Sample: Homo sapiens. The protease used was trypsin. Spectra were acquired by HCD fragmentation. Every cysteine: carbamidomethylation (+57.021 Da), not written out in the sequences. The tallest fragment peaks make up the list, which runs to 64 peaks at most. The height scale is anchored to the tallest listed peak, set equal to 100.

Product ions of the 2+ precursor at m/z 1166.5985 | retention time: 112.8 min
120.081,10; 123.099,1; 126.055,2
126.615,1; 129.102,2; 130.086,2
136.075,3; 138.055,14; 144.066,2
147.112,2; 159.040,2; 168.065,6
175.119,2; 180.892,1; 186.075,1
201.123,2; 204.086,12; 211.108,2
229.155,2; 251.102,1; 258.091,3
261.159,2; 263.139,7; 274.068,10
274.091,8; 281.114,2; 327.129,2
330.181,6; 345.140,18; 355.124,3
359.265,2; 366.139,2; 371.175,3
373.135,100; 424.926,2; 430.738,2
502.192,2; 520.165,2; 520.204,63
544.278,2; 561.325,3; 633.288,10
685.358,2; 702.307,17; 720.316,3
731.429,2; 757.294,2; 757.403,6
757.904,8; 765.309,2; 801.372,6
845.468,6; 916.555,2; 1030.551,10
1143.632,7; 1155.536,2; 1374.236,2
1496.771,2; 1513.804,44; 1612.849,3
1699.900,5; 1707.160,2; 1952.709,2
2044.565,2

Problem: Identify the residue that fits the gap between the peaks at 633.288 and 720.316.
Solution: Between the peaks lies a gap of 87.028, matching serine (S), for which the residue mass is 87.032.

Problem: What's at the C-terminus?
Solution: Residue: lysine (K).

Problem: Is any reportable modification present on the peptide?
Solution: Yes, the peptide carries carbamylation on the N-terminus.

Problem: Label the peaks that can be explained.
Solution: Imm-F 120.081; y(1)-H2O 129.102; y(1)-NH3 130.086; y(1) 147.112; b(1) 159.040; internal LS 201.123; y(2)-NH3 229.155; internal PC 258.091; internal FL 261.159; b(2) 274.068; a(3) 345.140; b(3)-H2O 355.124; y(3) 359.265; internal PCI 371.175; b(3) 373.135; b(4)-H2O 502.192; b(4) 520.204; y(5) 561.325; b(5) 633.288; b(6)-H2O 702.307; b(6) 720.316; y(7) 731.429; y(14)^2 757.403; y(14)^2+i 757.904; b(7)-H2O 801.372; y(8) 845.468; y(10) 1030.551; y(11) 1143.632; y(14)-NH3 1496.771; y(14) 1513.804; y(16) 1699.900

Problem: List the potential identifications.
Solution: [+43.0058]-DDVFLSVPCILGQNGISDLVK 0.99

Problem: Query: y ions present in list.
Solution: y1, y3, y5, y7, y8, y10, y11, y14 and y16.

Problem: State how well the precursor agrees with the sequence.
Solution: A theoretical m/z of 1166.5963 puts the error at +1.9 ppm.